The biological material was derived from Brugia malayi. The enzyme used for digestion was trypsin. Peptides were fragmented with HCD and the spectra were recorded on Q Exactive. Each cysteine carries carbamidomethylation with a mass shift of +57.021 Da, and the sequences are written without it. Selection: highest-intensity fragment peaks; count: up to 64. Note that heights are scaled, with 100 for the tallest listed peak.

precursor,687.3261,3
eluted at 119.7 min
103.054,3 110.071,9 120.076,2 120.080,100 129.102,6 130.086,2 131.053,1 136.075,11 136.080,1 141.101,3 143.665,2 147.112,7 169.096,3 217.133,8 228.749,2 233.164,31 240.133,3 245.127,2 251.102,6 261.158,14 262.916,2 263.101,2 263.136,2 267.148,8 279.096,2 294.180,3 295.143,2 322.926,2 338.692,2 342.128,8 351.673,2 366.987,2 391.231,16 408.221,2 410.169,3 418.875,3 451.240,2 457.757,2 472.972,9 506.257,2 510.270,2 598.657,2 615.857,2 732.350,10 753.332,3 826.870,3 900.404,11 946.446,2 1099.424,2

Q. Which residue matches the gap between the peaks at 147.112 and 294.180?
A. The separation is 147.068, consistent with phenylalanine (F) at residue mass 147.068.

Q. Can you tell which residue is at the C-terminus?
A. That is lysine (K).

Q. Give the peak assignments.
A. y1 +K (147.112), y2 +F (294.180), y3 +P (391.231), y4 +D (506.257), y6 +PE (732.350), y12^2+ (753.332), y13^2+ +F (826.870), y14^2+ +F (900.404), b2 +LF (261.158), b3 +F (408.221), y1-H2O (129.102), y1-NH3 (130.086), a2 (233.164), int. PF-CO (217.133), int. PF (245.127), int. DY-CO (251.102), int. FD (263.101), int. FF-CO (267.148), int. DY (279.096), int. FF (295.143), int. PED (342.128), int. FFD (410.169), H immonium (110.071), F immonium (120.080), Y immonium (136.075)

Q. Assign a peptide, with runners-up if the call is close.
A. LFFFDYMINHPEDPFK [0.99]